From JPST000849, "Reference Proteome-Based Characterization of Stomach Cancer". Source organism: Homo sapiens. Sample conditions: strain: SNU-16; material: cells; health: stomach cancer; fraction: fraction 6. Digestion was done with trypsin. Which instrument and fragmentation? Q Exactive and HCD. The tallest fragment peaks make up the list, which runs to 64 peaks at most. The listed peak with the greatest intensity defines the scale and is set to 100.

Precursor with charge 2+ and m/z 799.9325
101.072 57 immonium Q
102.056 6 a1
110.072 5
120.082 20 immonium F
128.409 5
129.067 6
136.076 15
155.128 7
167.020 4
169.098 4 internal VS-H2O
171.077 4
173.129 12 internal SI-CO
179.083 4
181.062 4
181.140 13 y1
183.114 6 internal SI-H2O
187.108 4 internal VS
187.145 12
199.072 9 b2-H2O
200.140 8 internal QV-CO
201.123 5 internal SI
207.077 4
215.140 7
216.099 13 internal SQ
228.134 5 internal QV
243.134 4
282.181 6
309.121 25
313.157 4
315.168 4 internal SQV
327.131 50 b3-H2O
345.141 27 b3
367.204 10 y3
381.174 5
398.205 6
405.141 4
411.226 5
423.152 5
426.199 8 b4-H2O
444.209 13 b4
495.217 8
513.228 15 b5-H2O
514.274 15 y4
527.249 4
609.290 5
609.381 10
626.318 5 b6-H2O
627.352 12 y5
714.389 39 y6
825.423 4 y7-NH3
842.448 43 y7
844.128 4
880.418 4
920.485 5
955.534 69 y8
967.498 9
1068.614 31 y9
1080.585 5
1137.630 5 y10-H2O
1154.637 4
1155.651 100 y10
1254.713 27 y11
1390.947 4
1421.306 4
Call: ESQVSILQSLFGER[Label:13C(6)]
ID confidence: 99%
Modified residues: a heavy SILAC label on R14
Chemical formula: C63[13C]6H113N19O24
Monoisotopic mass: 1597.8407 Da
Explained intensity: 76%
Backbone bonds with an ion: 10 of 13
Taxon: Homo sapiens
Observed mass: 1597.850 Da
Residues the ladder does not order: E1-Q3, G12-E13